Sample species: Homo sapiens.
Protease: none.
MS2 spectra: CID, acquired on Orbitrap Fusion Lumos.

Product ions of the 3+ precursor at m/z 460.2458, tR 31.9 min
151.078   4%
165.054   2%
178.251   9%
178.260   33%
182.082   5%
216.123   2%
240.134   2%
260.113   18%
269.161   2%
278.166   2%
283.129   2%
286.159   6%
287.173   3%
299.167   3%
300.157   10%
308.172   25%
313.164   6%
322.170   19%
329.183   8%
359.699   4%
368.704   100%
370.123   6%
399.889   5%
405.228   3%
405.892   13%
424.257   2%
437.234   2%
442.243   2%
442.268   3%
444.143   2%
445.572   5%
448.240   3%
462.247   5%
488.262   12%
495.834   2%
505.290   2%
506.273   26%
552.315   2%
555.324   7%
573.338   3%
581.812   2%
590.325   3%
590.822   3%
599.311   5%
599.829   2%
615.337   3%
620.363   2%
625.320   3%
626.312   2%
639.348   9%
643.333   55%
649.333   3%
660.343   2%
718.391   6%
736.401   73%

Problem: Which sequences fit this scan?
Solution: RTFTHPSRLTY
Confidence: confident, 99%
Lower-ranked matches: none

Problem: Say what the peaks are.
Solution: 182.082 (y1), 283.129 (y2), 313.164 (b5-H2O(2+)), 322.170 (b5(2+)), 359.699 (y6-H2O(2+)), 368.704 (y6(2+)), 405.228 (b3), 437.234 (y7(2+)), 488.262 (b4-H2O), 506.273 (b4), 552.315 (y4), 555.324 (int(PSRLT)), 590.325 (b10-H2O(2+)), 590.822 (b10-NH3(2+)), 615.337 (a5), 625.320 (b5-H2O), 626.312 (b5-NH3), 639.348 (y5), 643.333 (b5), 718.391 (y6-H2O), 736.401 (y6)